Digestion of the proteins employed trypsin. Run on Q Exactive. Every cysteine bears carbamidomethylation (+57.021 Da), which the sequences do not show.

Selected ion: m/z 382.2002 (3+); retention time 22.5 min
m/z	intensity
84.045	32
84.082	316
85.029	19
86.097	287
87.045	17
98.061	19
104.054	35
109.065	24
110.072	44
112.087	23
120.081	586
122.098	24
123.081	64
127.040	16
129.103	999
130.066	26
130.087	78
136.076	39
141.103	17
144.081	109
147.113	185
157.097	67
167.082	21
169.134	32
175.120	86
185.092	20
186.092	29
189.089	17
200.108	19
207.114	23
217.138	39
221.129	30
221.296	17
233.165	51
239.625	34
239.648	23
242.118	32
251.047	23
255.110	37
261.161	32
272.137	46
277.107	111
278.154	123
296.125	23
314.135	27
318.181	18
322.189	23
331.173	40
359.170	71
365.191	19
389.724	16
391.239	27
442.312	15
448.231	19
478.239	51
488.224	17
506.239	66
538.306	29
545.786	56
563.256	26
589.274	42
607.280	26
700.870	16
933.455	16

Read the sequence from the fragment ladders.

Charge 3+ and m/z 382.2002 put the neutral mass of the precursor at 1143.579 Da.

y ions, from the C-terminus, starting at water plus a proton (19.018):
y1 147.113: +128.095 = K
y2 278.154: +131.041 = M
y3 391.239: +113.085 = L/I
y4 538.306: +147.067 = F
Beyond the last y ion, up to the whole peptide (MH+): 606.28 = an unassigned stretch

b series, reading in from the N-terminus, initial value a proton (1.007):
b2 272.137: +271.130 = a gap that fits D + R (order open)
b3 359.170: +87.033 = S
b4 506.239: +147.069 = F
b5 607.280: +101.041 = T

Putting the steps together: <271.130>SFTFLMK. This is not a full sequence. L = Leu or Ile.

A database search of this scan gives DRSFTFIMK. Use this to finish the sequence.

271.130: DR, 271.128 by calculation
Calculated mass 1143.575 Da; observed 1143.579 Da.

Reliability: 99%
Annotated peaks:
m/z 129.10: y1-H2O+
m/z 120.08: immonium F
m/z 84.08: immonium K-NH3
m/z 86.10: immonium L/I
m/z 147.11: y1+
m/z 278.15: y2+
m/z 130.09: y1-NH3+
m/z 359.17: b3+
m/z 506.24: b4+
m/z 478.24: a4+
m/z 272.14: b2+
m/z 589.27: b5-H2O+
m/z 331.17: a3+
m/z 255.11: b2-NH3+
m/z 104.05: immonium M
m/z 538.31: y4+
m/z 391.24: y3+
m/z 607.28: b5+
m/z 112.09: immonium R-NH3
m/z 488.22: b4-H2O+